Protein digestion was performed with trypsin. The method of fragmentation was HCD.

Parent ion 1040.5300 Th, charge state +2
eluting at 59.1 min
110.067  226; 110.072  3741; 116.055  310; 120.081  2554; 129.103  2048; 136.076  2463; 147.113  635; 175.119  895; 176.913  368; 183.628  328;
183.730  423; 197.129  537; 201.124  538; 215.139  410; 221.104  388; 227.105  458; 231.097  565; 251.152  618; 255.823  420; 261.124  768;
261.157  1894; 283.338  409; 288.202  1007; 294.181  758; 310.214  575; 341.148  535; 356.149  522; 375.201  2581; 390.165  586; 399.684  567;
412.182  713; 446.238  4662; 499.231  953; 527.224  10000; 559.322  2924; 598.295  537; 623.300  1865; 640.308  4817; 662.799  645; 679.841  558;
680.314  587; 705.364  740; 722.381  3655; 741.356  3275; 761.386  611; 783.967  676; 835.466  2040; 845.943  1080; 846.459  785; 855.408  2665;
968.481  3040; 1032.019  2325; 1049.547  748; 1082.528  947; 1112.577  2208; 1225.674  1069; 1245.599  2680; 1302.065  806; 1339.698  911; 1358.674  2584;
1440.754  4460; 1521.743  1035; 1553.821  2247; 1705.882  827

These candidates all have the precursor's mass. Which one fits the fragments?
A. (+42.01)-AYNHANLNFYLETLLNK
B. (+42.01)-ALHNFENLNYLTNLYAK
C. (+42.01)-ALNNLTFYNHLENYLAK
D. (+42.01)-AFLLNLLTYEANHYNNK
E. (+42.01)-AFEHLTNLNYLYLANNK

E - (+42.01)-AFEHLTNLNYLYLANNK.

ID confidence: very strong
Interpreted peaks:
147.113: y1
261.157: y2
375.201: y3
446.238: y4
559.322: y5
722.381: y6
835.466: y7
1112.577: y9
1225.674: y10
1339.698: y11
1440.754: y12
1553.821: y13
845.943: y14^2
261.124: b2
390.165: b3
527.224: b4
640.308: b5
741.356: b6
855.408: b7
968.481: b8
1082.528: b9
1245.599: b10
623.300: b10^2
1358.674: b11
679.841: b11^2
1521.743: b12
761.386: b12^2
1705.882: b14
129.103: y1-H2O
705.364: y6-NH3
499.231: a4
1032.019: p-NH3^2
197.129: int LT-H2O
215.139: int LT
251.152: int HL
110.072: imm. H
120.081: imm. F
136.076: imm. Y